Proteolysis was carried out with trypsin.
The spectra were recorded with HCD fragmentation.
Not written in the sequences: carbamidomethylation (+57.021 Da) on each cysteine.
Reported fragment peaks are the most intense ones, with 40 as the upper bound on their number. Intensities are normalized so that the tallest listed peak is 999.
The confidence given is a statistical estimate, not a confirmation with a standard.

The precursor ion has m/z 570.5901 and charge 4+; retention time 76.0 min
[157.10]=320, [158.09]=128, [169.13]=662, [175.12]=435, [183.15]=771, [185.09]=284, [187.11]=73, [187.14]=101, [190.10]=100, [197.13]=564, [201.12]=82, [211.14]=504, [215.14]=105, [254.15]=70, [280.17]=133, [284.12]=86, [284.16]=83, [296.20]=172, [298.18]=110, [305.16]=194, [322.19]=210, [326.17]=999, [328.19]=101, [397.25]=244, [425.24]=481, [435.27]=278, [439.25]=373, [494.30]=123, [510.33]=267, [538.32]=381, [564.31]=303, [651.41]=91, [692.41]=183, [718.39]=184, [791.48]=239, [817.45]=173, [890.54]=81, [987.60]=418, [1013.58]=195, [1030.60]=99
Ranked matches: no reliable match
Observed mass: 2278.331 Da